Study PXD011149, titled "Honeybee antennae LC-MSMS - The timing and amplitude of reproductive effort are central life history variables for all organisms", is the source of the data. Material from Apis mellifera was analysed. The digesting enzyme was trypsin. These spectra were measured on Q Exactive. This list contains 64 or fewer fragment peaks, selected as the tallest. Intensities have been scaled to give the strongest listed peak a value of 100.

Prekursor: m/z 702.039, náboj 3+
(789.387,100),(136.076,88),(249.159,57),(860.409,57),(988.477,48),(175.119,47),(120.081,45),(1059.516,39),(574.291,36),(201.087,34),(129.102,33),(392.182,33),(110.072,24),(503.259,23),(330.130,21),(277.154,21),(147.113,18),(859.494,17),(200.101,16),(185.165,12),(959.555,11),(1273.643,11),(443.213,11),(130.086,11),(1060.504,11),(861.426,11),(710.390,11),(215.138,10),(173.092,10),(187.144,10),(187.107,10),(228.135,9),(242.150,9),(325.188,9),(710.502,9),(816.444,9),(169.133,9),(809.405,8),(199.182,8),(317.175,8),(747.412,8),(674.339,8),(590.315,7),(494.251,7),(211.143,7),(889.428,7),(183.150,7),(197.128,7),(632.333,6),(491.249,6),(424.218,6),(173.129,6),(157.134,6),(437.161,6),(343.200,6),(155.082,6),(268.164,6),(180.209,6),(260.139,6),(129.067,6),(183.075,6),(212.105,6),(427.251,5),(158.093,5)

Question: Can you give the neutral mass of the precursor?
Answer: With 1.00728 as the proton mass, (m/z − 1.00728) × 3 = 2103.095 Da.

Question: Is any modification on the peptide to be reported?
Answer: No reportable modification.

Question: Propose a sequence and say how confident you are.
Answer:
1. YLDVVLQTLAQASQANVDR [0.99]

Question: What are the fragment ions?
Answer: immonium Y 136.076, y1-NH3 158.093, y1 175.119, internal TL-CO 187.144, internal TL-H2O 197.128, internal AQ 200.101, internal TL 215.138, internal LQ 242.150, a2 249.159, b2 277.154, internal LQT-H2O 325.188, internal LQT 343.200, b3 392.182, b4 491.249, y4 503.259, y5 574.291, b5 590.315, y7 789.387, y8 860.409, y9 988.477, y10 1059.516, y12 1273.643

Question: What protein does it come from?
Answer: Importin subunit beta-1 isoform X1 (LOC410447, A0A7M7GQZ3), residues 738 to 756.

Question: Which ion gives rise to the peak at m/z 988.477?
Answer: The signal at m/z 988.477 corresponds to y9, namely the last 9 residues (QASQANVDR), charge 1+.